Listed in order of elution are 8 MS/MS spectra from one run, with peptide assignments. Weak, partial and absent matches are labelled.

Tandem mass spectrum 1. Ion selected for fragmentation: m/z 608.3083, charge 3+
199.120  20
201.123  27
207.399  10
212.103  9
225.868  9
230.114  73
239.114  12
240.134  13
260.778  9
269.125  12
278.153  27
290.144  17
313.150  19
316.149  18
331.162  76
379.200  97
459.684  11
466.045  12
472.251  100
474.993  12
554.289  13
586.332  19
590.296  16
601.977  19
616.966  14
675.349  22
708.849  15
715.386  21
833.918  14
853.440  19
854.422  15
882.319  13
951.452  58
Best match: unidentified
Precursor neutral mass: 1821.903 Da

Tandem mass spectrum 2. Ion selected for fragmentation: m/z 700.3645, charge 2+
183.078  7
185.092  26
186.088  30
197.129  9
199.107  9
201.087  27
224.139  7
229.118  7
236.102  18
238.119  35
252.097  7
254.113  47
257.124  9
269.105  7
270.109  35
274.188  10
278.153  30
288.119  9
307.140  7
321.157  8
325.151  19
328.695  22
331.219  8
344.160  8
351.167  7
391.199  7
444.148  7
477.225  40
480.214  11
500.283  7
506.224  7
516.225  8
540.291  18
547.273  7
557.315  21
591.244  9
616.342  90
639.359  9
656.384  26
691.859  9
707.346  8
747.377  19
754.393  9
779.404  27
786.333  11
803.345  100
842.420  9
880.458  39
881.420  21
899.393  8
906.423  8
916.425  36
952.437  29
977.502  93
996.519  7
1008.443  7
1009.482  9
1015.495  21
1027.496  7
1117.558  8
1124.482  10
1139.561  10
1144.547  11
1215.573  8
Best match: EASVEIDVPERR - probable, 95%
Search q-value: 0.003 | Precursor neutral mass: 1398.714 Da | Stretches of unproven order: E1-A2, V4-E5, I6-D7, P9-E10
Peak identities: 183.08 is b2-H2O, 201.09 is b2, 270.11 is b3-H2O, 288.12 is b3, 331.22 is y2, 516.23 is b5, 540.29 is y4-NH3, 557.32 is y4, 639.36 is y5-NH3, 656.38 is y5, 996.52 is y8-NH3

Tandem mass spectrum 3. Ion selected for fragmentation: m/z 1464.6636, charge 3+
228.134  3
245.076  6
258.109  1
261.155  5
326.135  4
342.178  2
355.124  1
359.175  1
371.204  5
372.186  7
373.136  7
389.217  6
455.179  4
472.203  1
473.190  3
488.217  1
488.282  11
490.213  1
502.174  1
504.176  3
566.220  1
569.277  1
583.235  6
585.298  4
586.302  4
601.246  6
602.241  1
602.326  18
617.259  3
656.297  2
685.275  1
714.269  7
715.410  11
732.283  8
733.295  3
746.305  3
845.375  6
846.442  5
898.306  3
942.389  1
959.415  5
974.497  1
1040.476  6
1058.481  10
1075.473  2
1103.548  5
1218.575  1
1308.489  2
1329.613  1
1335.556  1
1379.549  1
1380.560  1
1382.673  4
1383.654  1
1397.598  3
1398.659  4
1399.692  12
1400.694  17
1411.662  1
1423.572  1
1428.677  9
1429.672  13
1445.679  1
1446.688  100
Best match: unknown
Precursor neutral mass: 4390.969 Da

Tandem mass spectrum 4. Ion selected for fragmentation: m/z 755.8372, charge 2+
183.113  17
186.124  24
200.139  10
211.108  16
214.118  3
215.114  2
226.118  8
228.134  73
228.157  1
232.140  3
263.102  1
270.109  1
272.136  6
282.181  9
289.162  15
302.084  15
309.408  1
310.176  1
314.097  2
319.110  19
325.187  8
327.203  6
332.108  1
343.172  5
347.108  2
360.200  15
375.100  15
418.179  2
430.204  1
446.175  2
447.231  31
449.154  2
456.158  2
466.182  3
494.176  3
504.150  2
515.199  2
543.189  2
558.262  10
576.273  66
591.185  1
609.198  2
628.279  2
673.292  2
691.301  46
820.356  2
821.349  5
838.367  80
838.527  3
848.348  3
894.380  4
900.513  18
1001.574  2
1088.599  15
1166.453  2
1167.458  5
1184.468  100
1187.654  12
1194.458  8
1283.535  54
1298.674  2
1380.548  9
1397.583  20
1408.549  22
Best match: unidentified
Precursor neutral mass: 1509.660 Da

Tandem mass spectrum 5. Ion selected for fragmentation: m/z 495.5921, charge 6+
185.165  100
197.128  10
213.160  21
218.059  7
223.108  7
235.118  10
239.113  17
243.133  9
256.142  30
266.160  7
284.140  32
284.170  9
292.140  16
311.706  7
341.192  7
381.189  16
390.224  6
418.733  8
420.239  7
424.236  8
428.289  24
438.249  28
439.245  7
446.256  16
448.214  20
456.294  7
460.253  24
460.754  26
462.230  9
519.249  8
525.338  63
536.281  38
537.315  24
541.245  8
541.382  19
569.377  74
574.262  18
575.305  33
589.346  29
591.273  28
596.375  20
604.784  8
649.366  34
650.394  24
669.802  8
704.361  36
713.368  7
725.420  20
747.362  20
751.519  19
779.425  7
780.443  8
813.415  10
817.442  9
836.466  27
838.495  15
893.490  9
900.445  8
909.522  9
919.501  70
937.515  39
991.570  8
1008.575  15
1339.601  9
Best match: no reliable match
Precursor neutral mass: 2967.509 Da
Some peaks fit a peptide that may have been co-isolated: IRSVLPLIENNSK [z=3] - 456.29 is b4, 462.23 is y4, 569.38 is b5, 591.27 is y5, 704.36 is y6, 817.44 is y7

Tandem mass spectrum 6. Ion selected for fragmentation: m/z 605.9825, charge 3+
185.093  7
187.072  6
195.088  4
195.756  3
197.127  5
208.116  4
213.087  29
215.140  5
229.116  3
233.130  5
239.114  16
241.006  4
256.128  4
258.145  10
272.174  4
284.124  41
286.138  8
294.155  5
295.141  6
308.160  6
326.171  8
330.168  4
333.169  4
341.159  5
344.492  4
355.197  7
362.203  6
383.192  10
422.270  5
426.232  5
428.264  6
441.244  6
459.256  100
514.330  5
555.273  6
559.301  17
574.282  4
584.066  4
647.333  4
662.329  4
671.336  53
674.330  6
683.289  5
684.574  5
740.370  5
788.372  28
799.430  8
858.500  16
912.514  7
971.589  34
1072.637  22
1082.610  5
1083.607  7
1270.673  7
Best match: no peptide assigned
Precursor neutral mass: 1814.926 Da

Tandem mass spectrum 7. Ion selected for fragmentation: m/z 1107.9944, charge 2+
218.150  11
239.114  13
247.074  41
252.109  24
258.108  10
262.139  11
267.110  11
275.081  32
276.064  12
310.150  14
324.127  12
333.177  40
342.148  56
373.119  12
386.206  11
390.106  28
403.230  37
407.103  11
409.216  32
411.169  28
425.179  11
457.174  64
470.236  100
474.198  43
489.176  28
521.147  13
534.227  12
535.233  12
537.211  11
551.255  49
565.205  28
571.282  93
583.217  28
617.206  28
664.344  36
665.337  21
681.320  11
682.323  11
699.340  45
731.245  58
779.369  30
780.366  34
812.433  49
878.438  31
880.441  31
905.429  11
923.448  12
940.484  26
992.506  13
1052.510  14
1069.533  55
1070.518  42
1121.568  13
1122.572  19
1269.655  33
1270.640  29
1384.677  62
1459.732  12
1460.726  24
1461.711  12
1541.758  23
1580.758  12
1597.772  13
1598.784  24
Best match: no peptide assigned
Precursor neutral mass: 2213.974 Da

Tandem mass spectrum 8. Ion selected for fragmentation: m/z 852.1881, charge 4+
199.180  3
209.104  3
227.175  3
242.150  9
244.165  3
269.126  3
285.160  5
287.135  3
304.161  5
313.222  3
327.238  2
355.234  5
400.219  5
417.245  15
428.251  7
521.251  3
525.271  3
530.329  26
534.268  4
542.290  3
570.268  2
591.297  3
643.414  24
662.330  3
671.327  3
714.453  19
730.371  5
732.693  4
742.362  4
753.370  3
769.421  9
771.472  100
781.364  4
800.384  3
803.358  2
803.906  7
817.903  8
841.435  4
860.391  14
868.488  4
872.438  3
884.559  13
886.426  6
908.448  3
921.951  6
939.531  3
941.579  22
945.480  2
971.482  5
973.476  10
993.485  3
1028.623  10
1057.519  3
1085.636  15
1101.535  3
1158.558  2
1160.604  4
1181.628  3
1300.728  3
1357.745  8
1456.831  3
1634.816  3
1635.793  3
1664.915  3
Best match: unknown
Precursor neutral mass: 3404.723 Da

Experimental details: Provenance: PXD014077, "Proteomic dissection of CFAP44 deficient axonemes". The sample was sourced from Leishmania mexicana MHOM/GT/2001/U1103. Sample details: strain: MHOM/GT/2001/U1103 Cas9 T7; material: flagellar skeletons (axonemes) of promastigotes; genotype: parental (Cas9 T7); extract: detergent- and salt-insoluble flagellar skeleton fraction. For digestion, trypsin was used. Instrument: Q Exactive; fragmentation: HCD.